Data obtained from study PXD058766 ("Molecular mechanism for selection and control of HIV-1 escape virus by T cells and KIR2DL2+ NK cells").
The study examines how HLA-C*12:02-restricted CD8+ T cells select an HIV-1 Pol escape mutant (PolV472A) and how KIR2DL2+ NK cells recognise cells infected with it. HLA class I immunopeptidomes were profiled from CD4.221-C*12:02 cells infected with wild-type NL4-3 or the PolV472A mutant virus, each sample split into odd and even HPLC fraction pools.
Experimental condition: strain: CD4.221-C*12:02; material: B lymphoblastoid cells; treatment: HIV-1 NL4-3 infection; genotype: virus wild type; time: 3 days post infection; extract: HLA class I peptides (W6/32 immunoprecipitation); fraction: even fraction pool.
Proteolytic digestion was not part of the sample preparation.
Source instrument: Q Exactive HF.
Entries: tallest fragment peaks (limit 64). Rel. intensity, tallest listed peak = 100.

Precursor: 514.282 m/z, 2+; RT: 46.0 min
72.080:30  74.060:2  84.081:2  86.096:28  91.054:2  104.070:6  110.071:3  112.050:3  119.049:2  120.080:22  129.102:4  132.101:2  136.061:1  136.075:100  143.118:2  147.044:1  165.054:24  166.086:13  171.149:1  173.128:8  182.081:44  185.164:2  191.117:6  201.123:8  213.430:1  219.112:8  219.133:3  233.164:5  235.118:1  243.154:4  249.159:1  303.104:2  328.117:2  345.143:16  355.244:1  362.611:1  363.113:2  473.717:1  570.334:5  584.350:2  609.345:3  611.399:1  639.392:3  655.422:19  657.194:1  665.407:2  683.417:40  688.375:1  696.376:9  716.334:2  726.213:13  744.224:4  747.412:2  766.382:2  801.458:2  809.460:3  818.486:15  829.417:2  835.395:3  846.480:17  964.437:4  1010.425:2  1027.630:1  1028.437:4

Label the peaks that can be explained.
y1 (182.081); y2 (345.143); y7 (829.417); b3 (355.244); b6 (570.334); b7 (683.417); b8 (846.480); b7-H2O (665.407); a2 (171.149); a7 (655.422); a8 (818.486); imm V (72.080); imm T (74.060); imm L/I (86.096); imm Y (136.075)

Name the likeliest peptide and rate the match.
VVRGGTLYY [very strong]

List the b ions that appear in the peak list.
b3, b6, b7 and b8.

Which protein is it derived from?
Zinc finger and BTB domain-containing protein 11 (ZBTB11, O95625, Homo sapiens), residues 41 to 49.

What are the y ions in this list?
y1, y2 and y7.